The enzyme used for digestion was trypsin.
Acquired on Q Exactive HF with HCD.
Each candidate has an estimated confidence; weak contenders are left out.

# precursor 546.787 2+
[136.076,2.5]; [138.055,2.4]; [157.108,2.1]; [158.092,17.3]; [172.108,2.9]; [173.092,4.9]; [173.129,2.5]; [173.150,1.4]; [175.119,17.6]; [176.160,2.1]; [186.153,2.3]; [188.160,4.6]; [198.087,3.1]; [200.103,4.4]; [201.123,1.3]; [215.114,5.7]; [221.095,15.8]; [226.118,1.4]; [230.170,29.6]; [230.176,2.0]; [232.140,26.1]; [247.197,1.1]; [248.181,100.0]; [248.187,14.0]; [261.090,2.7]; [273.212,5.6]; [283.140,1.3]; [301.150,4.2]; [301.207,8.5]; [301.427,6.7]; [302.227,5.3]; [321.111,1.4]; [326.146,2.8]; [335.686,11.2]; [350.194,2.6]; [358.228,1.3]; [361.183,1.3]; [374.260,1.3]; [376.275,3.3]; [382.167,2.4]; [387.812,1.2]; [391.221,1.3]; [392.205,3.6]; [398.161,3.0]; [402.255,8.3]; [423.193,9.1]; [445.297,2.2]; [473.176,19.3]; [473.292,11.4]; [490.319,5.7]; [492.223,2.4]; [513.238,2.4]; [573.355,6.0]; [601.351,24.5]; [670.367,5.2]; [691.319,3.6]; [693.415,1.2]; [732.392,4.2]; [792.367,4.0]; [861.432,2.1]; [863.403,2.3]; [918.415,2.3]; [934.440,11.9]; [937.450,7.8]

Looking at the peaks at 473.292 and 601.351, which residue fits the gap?
That is a gap of 128.059, so it matches glutamine (Q) (residue mass 128.059).

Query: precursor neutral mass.
1091.559 Da, the result of (m/z minus 1.00728) times 2.

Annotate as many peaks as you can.
y1 +R at 175.119, y2 +G at 232.140, y3 +E at 361.183, y4 +M at 492.223, y6 +AQ at 691.319, y7 +T at 792.367, b1 +(tmt)-A at 301.207, b2 +T at 402.255, b3 +A at 473.292, b4 +Q at 601.351, b5 +M at 732.392, b6 +E at 861.432, y1-H2O at 157.108, y1-NH3 at 158.092, y2-NH3 at 215.114, a1 at 273.212, a2 at 374.260, a3 at 445.297, a4 at 573.355, int(TAQ-H2O) at 283.140, int(TAQ) at 301.150, intact tag at 230.170

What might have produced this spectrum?
(tmt)-ATAQMEGR
Estimated confidence: 99%